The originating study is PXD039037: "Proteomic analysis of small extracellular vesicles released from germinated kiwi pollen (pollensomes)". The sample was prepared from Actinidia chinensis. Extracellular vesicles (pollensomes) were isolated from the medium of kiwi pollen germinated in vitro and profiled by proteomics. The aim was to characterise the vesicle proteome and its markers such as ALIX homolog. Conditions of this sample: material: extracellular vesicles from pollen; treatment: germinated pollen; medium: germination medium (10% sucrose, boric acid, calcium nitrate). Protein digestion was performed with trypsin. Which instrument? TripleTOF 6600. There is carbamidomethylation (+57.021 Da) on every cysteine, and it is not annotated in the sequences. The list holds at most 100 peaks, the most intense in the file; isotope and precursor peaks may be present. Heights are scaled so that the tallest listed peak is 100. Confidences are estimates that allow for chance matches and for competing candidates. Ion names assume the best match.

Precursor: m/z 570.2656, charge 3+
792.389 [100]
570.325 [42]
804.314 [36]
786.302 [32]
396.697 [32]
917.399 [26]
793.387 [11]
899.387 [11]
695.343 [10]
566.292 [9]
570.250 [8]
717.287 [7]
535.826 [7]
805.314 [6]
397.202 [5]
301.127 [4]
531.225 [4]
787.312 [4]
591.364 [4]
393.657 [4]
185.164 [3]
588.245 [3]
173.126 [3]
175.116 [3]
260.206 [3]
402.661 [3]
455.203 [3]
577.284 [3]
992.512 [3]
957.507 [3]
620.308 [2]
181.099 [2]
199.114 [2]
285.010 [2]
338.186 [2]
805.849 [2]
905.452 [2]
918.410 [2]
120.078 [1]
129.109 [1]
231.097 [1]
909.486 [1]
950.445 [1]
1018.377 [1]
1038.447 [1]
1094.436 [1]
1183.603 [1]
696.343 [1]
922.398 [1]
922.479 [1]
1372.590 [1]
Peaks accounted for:
- y1, 175.116
- int ET, 231.097
- b2, 301.127
- y2, 338.186
- b7-H2O++, 393.657
- y6++, 396.697
- y6++ isotope, 397.202
- b7++, 402.661
- b4, 531.225
- y4, 566.292
- b5, 588.245
- y5, 695.343
- y5 isotope, 696.343
- b6, 717.287
- b7-H2O, 786.302
- b7-H2O isotope, 787.312
- y6, 792.389
- y6 isotope, 793.387
- b7, 804.314
- b7 isotope, 805.314
- b8-H2O, 899.387
- b8, 917.399
- b8 isotope, 918.410
- y8, 992.512
ID: HYETGESLPEDIYR (99%)
Mods: none
Precursor mass error: +0.6 ppm
Intensity explained: 76%
Neutral mass: 1707.775 Da
Residues whose order the peaks leave open: H1-Y2, E3-T4, D11-I12